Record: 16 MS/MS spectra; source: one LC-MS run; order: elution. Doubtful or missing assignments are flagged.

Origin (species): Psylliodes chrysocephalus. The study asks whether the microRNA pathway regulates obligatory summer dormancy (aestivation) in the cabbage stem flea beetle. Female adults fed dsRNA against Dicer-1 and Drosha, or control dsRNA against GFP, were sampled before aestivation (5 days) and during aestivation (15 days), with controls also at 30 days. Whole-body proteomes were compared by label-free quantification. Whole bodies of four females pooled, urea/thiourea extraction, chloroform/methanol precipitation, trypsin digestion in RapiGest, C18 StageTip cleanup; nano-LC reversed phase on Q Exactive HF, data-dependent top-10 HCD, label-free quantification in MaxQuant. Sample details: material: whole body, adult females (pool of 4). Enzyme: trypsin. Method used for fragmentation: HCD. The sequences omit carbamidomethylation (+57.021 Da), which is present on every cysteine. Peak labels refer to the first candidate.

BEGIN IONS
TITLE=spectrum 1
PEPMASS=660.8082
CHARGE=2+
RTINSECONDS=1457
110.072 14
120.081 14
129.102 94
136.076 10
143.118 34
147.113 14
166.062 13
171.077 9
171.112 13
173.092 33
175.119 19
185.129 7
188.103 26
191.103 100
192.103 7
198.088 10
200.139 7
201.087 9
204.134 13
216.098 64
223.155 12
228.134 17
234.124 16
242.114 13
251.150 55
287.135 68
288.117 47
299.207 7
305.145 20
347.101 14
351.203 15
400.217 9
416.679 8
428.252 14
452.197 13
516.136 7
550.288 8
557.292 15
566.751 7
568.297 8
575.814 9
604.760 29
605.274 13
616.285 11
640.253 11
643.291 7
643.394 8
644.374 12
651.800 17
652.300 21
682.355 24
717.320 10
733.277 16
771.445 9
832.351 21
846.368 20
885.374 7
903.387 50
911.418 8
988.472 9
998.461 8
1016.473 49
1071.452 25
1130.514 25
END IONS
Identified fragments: none
Proposed peptide: not identified
Precursor neutral mass: 1319.602 Da

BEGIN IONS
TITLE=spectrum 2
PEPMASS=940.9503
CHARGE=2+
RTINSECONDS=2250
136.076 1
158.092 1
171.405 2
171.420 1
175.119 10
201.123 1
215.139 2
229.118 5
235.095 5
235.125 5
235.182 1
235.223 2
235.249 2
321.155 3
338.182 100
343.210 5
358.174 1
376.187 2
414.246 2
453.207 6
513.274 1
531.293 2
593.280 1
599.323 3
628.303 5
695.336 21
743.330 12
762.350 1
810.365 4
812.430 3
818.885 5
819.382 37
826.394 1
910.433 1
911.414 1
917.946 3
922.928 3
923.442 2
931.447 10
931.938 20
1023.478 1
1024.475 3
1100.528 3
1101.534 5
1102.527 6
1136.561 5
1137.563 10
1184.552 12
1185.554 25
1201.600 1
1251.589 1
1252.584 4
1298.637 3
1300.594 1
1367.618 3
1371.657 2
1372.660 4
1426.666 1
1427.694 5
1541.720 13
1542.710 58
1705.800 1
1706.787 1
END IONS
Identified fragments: y1+ = 175.119, y2+ = 338.182, y3+ = 453.207, y5+ = 695.336, y6+ = 810.365, y8+ = 1023.478, y9+ = 1136.561, y10+ = 1251.589, y13++ = 818.885, b4+ = 513.274, b5+ = 628.303, b6+ = 743.330, b10+ = 1184.552, b12+ = 1426.666, b13+ = 1541.720, y1-NH3+ = 158.092, y2-NH3+ = 321.155, b13-H2O++ = 762.350, a2+ = 215.139, parent-NH3++ = 931.447, DI-CO internal = 201.123, DI internal = 229.118, imm Y = 136.076, y13++ isotope = 819.382, y8+ isotope = 1024.475, y9+ isotope = 1137.563, b10+ isotope = 1185.554, y10+ isotope = 1252.584
Proposed peptide: IENRDDINVDLEDYR via the M+2 peak
Probability correct: 99%
Modified residues: none | Theoretical neutral mass: 1877.8755 Da | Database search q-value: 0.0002 | Precursor neutral mass: 1879.886 Da (M+2 peak) | Order not shown by the fragments: I1-E2, N3-R4, N8-V9, L11-E12

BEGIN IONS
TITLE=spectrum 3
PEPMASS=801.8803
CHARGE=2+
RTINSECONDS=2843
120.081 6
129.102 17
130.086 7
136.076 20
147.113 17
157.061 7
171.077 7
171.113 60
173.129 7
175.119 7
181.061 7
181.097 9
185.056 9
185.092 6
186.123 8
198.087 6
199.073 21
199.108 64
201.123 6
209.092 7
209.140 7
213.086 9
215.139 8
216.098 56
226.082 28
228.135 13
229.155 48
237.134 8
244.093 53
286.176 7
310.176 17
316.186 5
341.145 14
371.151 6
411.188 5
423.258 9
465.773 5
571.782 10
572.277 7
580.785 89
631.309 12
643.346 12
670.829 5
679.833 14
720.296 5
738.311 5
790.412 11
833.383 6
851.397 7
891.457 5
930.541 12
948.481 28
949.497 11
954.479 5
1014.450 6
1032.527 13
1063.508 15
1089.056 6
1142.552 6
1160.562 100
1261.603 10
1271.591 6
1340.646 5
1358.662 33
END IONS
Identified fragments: y1+ = 147.113, y2+ = 310.176, y3+ = 423.258, y5+ = 643.346, y6+ = 790.412, y7+ = 891.457, y8+ = 948.481, y9+ = 1063.508, y10+ = 1160.562, y10++ = 580.785, y11+ = 1261.603, y11++ = 631.309, y12+ = 1358.662, y12++ = 679.833, b2+ = 244.093, b3+ = 341.145, y1-H2O+ = 129.102, y1-NH3+ = 130.086, y10-H2O+ = 1142.552, y10-H2O++ = 571.782, y10-NH3++ = 572.277, y12-H2O+ = 1340.646, y12-H2O++ = 670.829, b2-H2O+ = 226.082, a2+ = 216.098, PT-CO internal = 171.113, PT-H2O internal = 181.097, PD-CO internal = 185.092, PT internal = 199.108, PD internal = 213.086, PTPD internal = 411.188, imm F = 120.081, imm Y = 136.076
Proposed peptide: NEPTPDGTFGYLYK via the M+1 peak
Probability correct: 99%
Modified residues: none | Theoretical neutral mass: 1600.7409 Da | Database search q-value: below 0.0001 | Precursor neutral mass: 1601.746 Da (M+1 peak) | Order not shown by the fragments: N1-E2, G10-Y11

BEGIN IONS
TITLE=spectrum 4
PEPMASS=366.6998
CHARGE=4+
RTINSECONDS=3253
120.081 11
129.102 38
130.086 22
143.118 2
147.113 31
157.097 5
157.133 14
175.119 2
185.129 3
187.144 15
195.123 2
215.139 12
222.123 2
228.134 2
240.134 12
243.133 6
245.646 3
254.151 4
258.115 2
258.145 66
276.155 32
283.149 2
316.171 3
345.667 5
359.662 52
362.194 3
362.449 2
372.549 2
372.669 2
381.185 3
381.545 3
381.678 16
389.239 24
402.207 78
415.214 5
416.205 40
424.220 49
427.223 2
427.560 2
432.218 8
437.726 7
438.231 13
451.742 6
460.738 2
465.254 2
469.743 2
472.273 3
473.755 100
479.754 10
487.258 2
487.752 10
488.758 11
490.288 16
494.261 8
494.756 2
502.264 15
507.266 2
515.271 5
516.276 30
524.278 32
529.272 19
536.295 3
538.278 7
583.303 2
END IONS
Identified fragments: y1+ = 147.113, y2+ = 276.155, y3+ = 389.239, y3++ = 195.123, y4+ = 490.288, y4++ = 245.646, y8++ = 488.758, b2+ = 228.134, b8++ = 487.752, b9++ = 538.278, y1-H2O+ = 129.102, y1-NH3+ = 130.086, y2-H2O+ = 258.145, y4-H2O+ = 472.273, b9-H2O++ = 529.272, parent-H2O++++ = 362.194, imm F = 120.081, parent-H2O++++ isotope = 362.449
Proposed peptide: NIIFEN[Deamidated]NKTIEK
Probability correct: 50%
Lower-ranked matches: NIIFENN[Deamidated]KTIEK 35%; N[Deamidated]IIFENNKTIEK 10%
The doubt is over which residue is modified.
Precursor neutral mass: 1462.770 Da

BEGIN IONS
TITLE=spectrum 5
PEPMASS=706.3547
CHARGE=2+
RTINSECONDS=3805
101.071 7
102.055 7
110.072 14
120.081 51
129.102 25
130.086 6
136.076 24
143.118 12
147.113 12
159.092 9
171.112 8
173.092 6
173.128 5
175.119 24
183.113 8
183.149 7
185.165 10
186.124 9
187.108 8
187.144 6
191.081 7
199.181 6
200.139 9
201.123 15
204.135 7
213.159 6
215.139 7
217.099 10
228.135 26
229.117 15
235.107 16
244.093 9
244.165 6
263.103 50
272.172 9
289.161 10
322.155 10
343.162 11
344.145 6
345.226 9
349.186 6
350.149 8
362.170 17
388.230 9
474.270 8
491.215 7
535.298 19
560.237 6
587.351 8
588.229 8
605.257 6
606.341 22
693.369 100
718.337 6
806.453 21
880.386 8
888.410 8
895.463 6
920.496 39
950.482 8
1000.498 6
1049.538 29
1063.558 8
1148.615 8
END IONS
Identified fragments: y1+ = 175.119, y2+ = 289.161, y3+ = 388.230, y4+ = 535.298, y5+ = 606.341, y6+ = 693.369, y7+ = 806.453, y8+ = 920.496, y9+ = 1049.538, y10+ = 1148.615, b2+ = 263.103, b3+ = 362.170, b4+ = 491.215, b5+ = 605.257, b6+ = 718.337, b5-NH3+ = 588.229, a2+ = 235.107, IS-CO internal = 173.128, IS-H2O internal = 183.113, NI-CO internal = 200.139, IS internal = 201.123, NI internal = 228.135, VE internal = 229.117, EN internal = 244.093, VEN internal = 343.162, DVE internal = 344.145, imm E = 102.055, imm F = 120.081
Proposed peptide: FDVENISAFVNR via the M+1 peak
Probability correct: 99%
Modified residues: none | Theoretical neutral mass: 1409.6939 Da | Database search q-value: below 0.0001 | Precursor neutral mass: 1410.695 Da (M+1 peak) | Order not shown by the fragments: F1-D2

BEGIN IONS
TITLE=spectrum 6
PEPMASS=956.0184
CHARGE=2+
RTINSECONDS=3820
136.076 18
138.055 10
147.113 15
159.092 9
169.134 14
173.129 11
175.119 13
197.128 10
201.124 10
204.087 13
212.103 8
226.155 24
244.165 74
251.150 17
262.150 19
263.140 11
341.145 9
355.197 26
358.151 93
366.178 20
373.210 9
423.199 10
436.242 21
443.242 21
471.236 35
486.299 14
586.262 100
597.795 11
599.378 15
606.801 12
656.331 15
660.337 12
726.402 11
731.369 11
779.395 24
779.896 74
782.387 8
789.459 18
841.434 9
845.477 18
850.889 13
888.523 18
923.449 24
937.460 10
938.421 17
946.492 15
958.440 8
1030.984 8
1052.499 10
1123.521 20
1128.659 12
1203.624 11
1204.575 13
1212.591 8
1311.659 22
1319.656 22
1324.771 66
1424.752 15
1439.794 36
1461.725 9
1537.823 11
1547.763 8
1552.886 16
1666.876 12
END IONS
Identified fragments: y1+ = 147.113, y2+ = 244.165, y3+ = 373.210, y4+ = 486.299, y5+ = 599.378, y10+ = 1128.659, y12+ = 1324.771, y13+ = 1439.794, y14+ = 1552.886, y15++ = 845.477, b3+ = 358.151, b4+ = 471.236, b5+ = 586.262, b7+ = 782.387, b11+ = 1212.591, b11++ = 606.801, b12+ = 1311.659, b12++ = 656.331, b13+ = 1424.752, b14+ = 1537.823, b15+ = 1666.876, y2-H2O+ = 226.155, y3-H2O+ = 355.197, b11-H2O++ = 597.795, a4+ = 443.242, PV-CO internal = 169.134, PV internal = 197.128, HL internal = 251.150, HLD internal = 366.178, GHLD internal = 423.199, imm Y = 136.076
Proposed peptide: YGHLDPVSETLVIIEPK via the M+1 peak
Probability correct: 99%
Modified residues: none | Theoretical neutral mass: 1909.0197 Da | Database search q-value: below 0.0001 | Precursor neutral mass: 1910.022 Da (M+1 peak) | Order not shown by the fragments: Y1-G2, P6-V7, S8-L11

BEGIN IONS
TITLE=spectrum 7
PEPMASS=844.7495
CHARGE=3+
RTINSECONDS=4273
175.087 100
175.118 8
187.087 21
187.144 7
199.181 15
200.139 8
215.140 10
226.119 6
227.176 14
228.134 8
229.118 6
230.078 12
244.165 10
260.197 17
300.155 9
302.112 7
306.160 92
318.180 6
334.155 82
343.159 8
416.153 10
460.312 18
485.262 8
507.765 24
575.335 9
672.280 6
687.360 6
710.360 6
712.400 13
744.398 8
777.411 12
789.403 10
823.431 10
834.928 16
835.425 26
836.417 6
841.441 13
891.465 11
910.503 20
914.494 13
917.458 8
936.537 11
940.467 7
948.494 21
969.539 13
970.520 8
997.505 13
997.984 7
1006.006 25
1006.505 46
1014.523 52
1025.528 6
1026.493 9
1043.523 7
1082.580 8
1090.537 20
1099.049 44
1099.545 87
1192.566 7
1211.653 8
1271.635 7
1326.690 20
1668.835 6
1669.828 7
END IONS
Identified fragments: y2+ = 260.197, y3++ = 187.144, y4+ = 460.312, y5+ = 575.335, y6+ = 712.400, y7+ = 841.441, y8+ = 969.539, y10+ = 1211.653, y11+ = 1326.690, y13++ = 777.411, y14+ = 1668.835, y14++ = 834.928, y15++ = 891.465, y16++ = 948.494, y17++ = 1006.006, y18++ = 1099.049, b2+ = 334.155, b19++ = 1192.566, y7-H2O+ = 823.431, y17-NH3++ = 997.505, y18-NH3++ = 1090.537, a2+ = 306.160, IL-CO internal = 199.181, NL-CO internal = 200.139, IL internal = 227.176, NL internal = 228.134, LD internal = 229.118, DN internal = 230.078, WD internal = 302.112, DNL internal = 343.159, WDN internal = 416.153, y14++ isotope = 835.425, y17++ isotope = 1006.505, y18++ isotope = 1099.545, y14+ isotope = 1669.828
Proposed peptide: FWWDNLDNIDEIKEHDSILK via the M+2 peak
Probability correct: 99%
Modified residues: none | Theoretical neutral mass: 2529.2176 Da | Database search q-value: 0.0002 | Precursor neutral mass: 2531.227 Da (M+2 peak) | Order not shown by the fragments: F1-W2, N8-I9, E11-I12

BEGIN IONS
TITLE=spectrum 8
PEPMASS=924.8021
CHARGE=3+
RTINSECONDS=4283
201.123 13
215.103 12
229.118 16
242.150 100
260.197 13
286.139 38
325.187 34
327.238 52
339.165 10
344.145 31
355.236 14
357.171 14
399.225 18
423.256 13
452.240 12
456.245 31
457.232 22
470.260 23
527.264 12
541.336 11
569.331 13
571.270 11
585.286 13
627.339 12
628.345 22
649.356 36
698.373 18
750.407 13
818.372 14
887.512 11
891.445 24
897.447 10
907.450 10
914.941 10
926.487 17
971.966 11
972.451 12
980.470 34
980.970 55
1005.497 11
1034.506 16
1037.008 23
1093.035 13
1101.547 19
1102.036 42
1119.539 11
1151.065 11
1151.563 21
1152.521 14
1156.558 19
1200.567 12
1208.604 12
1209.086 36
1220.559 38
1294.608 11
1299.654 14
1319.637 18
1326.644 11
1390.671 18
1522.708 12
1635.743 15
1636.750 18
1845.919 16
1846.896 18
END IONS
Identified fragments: y2+ = 260.197, y3+ = 423.256, y5+ = 649.356, y5++ = 325.187, y6+ = 750.407, y7+ = 897.447, y8+ = 1034.506, y10+ = 1220.559, y11+ = 1319.637, y12+ = 1390.671, y14+ = 1635.743, y14++ = 818.372, y16+ = 1845.919, y17++ = 980.470, y18++ = 1037.008, y19++ = 1101.547, y20++ = 1151.065, b3+ = 242.150, b4+ = 355.236, b5+ = 470.260, b6+ = 569.331, b7+ = 698.373, y10-CH4SO+ = 1156.558, y16-NH3++ = 914.941, y17-NH3++ = 971.966, y19-NH3++ = 1093.035, a4+ = 327.238, a6+ = 541.336, ID-CO internal = 201.123, DV internal = 215.103, ID internal = 229.118, GID internal = 286.139, DVE internal = 344.145, LGID internal = 399.225, VELN internal = 456.245, IDVE internal = 457.232, PINMA internal = 527.264, y17++ isotope = 980.970, y20++ isotope = 1151.563, y14+ isotope = 1636.750
Proposed peptide: ALGIDVELNPINMAVGEHM[Oxidation]TPEYLK via the M+2 peak
Probability correct: 95%
Lower-ranked matches: ALGIDVELN[Deamidated]PINMAVGEHM[Oxidation]TPEYLK via the M+1 peak 5%
Either deamidation, or the instrument picked a heavier isotope.
Modified residues: oxidation on M19 | Theoretical neutral mass: 2769.3717 Da | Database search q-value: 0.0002 | Precursor neutral mass: 2771.384 Da (M+2 peak) | Order not shown by the fragments: A1-G3, P10-I11, N12-M13, G16-E17, P21-E22, L24-K25

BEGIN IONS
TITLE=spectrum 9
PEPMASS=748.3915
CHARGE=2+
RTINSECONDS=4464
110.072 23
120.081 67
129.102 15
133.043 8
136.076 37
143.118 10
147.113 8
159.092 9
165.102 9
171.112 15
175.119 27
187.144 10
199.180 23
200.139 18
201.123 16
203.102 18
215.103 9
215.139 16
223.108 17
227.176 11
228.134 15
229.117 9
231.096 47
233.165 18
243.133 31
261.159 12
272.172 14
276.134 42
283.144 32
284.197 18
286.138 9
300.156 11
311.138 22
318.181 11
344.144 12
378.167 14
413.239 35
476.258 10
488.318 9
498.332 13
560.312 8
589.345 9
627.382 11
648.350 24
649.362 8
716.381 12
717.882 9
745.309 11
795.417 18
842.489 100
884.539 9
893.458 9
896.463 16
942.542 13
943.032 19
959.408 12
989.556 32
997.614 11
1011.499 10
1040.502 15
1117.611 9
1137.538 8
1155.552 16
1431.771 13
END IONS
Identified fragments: y1+ = 175.119, y2+ = 272.172, y4+ = 476.258, y5+ = 589.345, y8+ = 842.489, y9+ = 989.556, y10+ = 1117.611, b2+ = 231.096, b3+ = 378.167, y8-NH3++ = 413.239, a2+ = 203.102, LGF internal = 318.181, imm F = 120.081
Proposed peptide: TEFQFPGVLGFPR via the M+1 peak
Probability correct: 99%
Modified residues: none | Theoretical neutral mass: 1493.7667 Da | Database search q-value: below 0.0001 | Precursor neutral mass: 1494.768 Da (M+1 peak) | Order not shown by the fragments: T1-E2, P6-V8, G10-F11

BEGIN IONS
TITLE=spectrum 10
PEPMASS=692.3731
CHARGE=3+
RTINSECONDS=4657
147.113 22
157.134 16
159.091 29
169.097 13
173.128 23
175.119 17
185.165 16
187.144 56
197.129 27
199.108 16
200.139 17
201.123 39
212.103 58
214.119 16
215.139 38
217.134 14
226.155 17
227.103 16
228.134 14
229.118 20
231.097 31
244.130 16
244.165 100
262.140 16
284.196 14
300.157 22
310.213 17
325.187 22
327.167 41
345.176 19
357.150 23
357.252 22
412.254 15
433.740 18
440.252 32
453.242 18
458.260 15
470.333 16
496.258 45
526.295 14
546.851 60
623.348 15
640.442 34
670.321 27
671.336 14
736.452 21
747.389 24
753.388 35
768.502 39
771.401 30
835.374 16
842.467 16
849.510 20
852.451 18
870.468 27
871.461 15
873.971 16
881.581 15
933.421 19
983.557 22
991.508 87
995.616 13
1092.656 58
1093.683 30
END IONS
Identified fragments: y2+ = 262.140, y7+ = 747.389, y9+ = 991.508, y9++ = 496.258, b3+ = 357.150, b7+ = 771.401, b9+ = 983.557, y2-H2O+ = 244.130, b7-H2O+ = 753.388
Proposed peptide: NNQISLTLVTPFEGLSVKD
Probability correct: 70%
Precursor neutral mass: 2074.097 Da

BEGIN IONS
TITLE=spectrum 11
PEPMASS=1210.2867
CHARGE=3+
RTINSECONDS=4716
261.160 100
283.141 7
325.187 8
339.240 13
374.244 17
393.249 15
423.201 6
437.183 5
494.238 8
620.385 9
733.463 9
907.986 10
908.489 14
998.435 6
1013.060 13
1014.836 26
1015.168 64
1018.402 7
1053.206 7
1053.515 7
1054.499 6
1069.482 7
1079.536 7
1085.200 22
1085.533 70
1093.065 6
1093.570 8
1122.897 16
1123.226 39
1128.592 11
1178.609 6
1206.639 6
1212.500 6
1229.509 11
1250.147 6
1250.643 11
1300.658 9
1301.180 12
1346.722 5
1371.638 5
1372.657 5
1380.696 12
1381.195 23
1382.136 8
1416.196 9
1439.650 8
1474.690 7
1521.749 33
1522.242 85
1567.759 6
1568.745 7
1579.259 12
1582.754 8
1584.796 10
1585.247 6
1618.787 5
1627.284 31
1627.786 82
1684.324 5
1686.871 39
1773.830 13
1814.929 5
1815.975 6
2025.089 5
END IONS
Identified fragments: y3+ = 393.249, y5+ = 620.385, y6+ = 733.463, y11+ = 1346.722, y14+ = 1686.871, y15++ = 907.986, y17+ = 2025.089, y17++ = 1013.060, y18++ = 1093.065, y19++ = 1128.592, y21++ = 1206.639, y22++ = 1250.147, y23++ = 1300.658, y24++ = 1380.696, y25++ = 1416.196, y27++ = 1522.242, y28++ = 1579.259, y29++ = 1627.786, y29+++ = 1085.533, y30++ = 1684.324, y30+++ = 1123.226, b2+ = 261.160, b3+ = 374.244, b13+ = 1372.657, y29-H2O++ = 1618.787, b26-NH3++ = 1439.650, LPN internal = 325.187, PIK internal = 339.240, y15++ isotope = 908.489, y18++ isotope = 1093.570, y22++ isotope = 1250.643, y24++ isotope = 1381.195
Proposed peptide: FILPNPN[Deamidated]ACTSGVACPIKPNESYTYVLNIFVK via the M+1 peak
Probability correct: 50%
Lower-ranked matches: FILPN[Deamidated]PNACTSGVACPIKPNESYTYVLNIFVK via the M+1 peak 25%; FILPNPNACTSGVACPIKPNESYTYVLNIFVK via the M+2 peak 15%
Either deamidation, or the instrument picked a heavier isotope.
Precursor neutral mass: 3627.838 Da (M+1 peak)

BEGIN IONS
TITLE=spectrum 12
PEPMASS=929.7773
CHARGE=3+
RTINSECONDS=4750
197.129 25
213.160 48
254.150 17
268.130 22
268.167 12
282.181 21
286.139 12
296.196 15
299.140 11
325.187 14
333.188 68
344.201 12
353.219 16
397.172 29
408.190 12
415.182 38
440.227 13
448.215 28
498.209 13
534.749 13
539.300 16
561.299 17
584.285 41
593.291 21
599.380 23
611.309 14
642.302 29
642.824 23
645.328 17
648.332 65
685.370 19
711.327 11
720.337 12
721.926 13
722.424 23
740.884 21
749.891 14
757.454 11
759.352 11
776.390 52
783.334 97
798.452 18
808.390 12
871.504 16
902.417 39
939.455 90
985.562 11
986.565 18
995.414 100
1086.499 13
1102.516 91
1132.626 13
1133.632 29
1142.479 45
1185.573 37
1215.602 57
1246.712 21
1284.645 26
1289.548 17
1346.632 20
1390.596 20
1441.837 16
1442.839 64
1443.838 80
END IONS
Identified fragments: y3+ = 333.188, y4+ = 448.215, y5+ = 561.299, y6+ = 648.332, y7+ = 776.390, y8+ = 939.455, y9+ = 1102.516, y10+ = 1215.602, y11+ = 1346.632, b2+ = 213.160, b3+ = 344.201, b6+ = 645.328, b7+ = 808.390, LDG internal = 286.139
Proposed peptide: VIMTEAYSSIENTMLYYQSLDGTR via the M+2 peak
Probability correct: 99%
Modified residues: none | Theoretical neutral mass: 2784.2986 Da | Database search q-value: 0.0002 | Precursor neutral mass: 2786.310 Da (M+2 peak) | Order not shown by the fragments: V1-I2, T4-A6, S8-T13, G22-R24

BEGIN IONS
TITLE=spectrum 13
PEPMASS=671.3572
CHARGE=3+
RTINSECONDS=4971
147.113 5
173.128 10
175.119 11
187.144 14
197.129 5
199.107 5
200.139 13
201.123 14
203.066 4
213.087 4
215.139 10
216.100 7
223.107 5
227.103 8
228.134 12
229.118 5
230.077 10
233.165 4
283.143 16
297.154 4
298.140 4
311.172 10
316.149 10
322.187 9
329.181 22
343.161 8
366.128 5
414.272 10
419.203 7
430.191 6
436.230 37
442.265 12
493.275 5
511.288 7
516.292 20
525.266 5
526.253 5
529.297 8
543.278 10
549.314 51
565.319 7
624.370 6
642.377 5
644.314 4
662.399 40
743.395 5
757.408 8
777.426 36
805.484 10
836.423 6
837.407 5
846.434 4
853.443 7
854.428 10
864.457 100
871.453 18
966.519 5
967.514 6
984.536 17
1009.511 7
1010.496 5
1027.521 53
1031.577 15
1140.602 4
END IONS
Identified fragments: y1+ = 175.119, y2+ = 322.187, y3+ = 436.230, y4+ = 549.314, y5+ = 662.399, y6+ = 777.426, y7+ = 864.457, y8+ = 1027.521, y9+ = 1140.602, b2+ = 215.139, b3+ = 329.181, b4+ = 442.265, b5+ = 529.297, b6+ = 642.377, b7+ = 757.408, b8+ = 871.453, b9+ = 984.536, y3-NH3+ = 419.203, y8-H2O+ = 1009.511, y8-NH3+ = 1010.496, b2-H2O+ = 197.129, b3-H2O+ = 311.172, b5-H2O+ = 511.288, b6-H2O+ = 624.370, b8-H2O+ = 853.443, b8-NH3+ = 854.428, b9-H2O+ = 966.519, b9-NH3+ = 967.514, a2+ = 187.144, a4+ = 414.272, IS-CO internal = 173.128, NI-CO internal = 200.139, IS internal = 201.123, SD internal = 203.066, TN internal = 216.100, NI internal = 228.134, ID internal = 229.118, DN internal = 230.077, SID-H2O internal = 298.140, SID internal = 316.149, IDN internal = 343.161, YSD internal = 366.128, SIDN internal = 430.191
Proposed peptide: LTNISIDNLYSDLINFR via the M+1 peak
Probability correct: 99%
Modified residues: none | Theoretical neutral mass: 2010.0422 Da | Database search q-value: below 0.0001 | Precursor neutral mass: 2011.050 Da (M+1 peak) | Order not shown by the fragments: L1-T2

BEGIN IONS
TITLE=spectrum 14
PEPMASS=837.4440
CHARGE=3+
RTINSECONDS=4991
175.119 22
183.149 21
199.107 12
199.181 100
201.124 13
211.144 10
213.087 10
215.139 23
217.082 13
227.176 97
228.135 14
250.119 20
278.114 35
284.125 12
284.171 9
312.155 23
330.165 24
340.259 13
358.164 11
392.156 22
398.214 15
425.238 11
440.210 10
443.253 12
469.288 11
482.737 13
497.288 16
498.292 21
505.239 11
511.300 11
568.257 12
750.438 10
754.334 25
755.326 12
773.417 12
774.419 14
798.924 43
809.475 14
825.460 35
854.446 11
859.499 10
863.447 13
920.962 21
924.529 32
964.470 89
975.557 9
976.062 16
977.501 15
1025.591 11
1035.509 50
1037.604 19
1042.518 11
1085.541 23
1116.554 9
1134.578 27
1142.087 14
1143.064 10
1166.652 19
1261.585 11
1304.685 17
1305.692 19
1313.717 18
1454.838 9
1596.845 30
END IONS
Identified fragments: y2+ = 284.171, y3+ = 398.214, y4+ = 511.300, y7+ = 825.460, y8+ = 924.529, y9+ = 1037.604, y10+ = 1166.652, y11+ = 1313.717, y14+ = 1596.845, y14++ = 798.924, y15++ = 863.447, y16++ = 920.962, y17++ = 977.501, y19++ = 1085.541, y20++ = 1142.087, b2+ = 227.176, b3+ = 340.259, y15-H2O++ = 854.446, a2+ = 199.181, LS internal = 201.124, PD internal = 213.087, SE internal = 217.082, QV internal = 228.135, PDA internal = 284.125, LSE-H2O internal = 312.155, LSE internal = 330.165, EID internal = 358.164, ILSE internal = 443.253
Proposed peptide: IILSEIDEPDAFEIVSQVLNHK via the M+1 peak
Probability correct: 99%
Modified residues: none | Theoretical neutral mass: 2508.3112 Da | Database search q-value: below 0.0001 | Precursor neutral mass: 2509.310 Da (M+1 peak) | Order not shown by the fragments: S4-E5, P9-A11, S16-V18, H21-K22

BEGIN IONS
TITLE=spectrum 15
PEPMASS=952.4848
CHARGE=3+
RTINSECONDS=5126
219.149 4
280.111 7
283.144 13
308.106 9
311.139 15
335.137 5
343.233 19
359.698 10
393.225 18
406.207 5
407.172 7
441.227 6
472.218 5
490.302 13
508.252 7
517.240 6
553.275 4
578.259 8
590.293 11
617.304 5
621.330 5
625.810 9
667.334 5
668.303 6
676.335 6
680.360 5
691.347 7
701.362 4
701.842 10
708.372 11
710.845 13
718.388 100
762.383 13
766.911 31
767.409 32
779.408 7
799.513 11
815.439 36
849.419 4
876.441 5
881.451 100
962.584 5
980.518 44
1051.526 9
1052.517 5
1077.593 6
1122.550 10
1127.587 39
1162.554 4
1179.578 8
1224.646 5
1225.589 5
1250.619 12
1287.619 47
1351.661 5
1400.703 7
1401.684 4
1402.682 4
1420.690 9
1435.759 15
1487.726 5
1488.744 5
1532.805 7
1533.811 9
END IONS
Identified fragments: y3+ = 343.233, y4+ = 490.302, y7+ = 799.513, y8+ = 962.584, y9+ = 1077.593, y10+ = 1224.646, y12+ = 1435.759, y12++ = 718.388, y13+ = 1532.805, y13++ = 766.911, y14++ = 815.439, b8+ = 876.441, b11+ = 1225.589, b6-NH3+ = 617.304, b13-H2O+ = 1401.684, NGY internal = 335.137, PPPN internal = 406.207, PPPNF internal = 553.275, PPPNFD internal = 668.303, y13++ isotope = 767.409, b13-H2O+ isotope = 1402.682, y13+ isotope = 1533.811
Proposed peptide: VSINGYLEFSDPPPNFDYPLVFPVK via the M+1 peak
Probability correct: 90%
Modified residues: none | Theoretical neutral mass: 2853.4265 Da | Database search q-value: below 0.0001 | Precursor neutral mass: 2854.433 Da (M+1 peak) | Order not shown by the fragments: V1-E8, F9-D11, P14-N15, P19-V21, P23-K25

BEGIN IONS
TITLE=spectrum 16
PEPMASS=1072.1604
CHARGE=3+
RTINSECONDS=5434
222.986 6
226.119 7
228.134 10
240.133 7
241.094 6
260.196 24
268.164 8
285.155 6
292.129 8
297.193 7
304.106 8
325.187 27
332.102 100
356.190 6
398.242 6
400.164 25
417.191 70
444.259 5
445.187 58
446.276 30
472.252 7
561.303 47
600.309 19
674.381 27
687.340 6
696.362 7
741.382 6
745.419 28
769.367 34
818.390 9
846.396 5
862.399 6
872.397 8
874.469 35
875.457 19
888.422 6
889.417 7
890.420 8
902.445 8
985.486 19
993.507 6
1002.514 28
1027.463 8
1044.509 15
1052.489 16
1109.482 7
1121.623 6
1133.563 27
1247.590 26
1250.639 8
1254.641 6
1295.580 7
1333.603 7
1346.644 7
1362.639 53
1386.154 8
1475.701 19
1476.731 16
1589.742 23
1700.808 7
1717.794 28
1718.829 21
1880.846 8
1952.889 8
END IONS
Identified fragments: y2+ = 260.196, y3+ = 446.276, y4+ = 561.303, y5+ = 674.381, y6+ = 745.419, y7+ = 874.469, y8+ = 1002.514, y9+ = 1133.563, y10+ = 1247.590, y11+ = 1362.639, y12+ = 1475.701, y15+ = 1718.829, y17+ = 1952.889, b3+ = 332.102, b4+ = 445.187, b7+ = 769.367, b9+ = 1044.509, b12+ = 1333.603, y8-NH3+ = 985.486, y15-H2O+ = 1700.808, b9-NH3+ = 1027.463, a3+ = 304.106, a4+ = 417.191, NI internal = 228.134, AYG internal = 292.129, NIP internal = 325.187, PNIF internal = 472.252
Proposed peptide: GCNIPNIFQSMAYGAN[Deamidated]LDNMQEALDWLK
Probability correct: 60%
Lower-ranked matches: GCNIPNIFQSMAYGANLDNMQEALDWLK via the M+1 peak 20%
Either deamidation, or the instrument picked a heavier isotope.
Precursor neutral mass: 3213.459 Da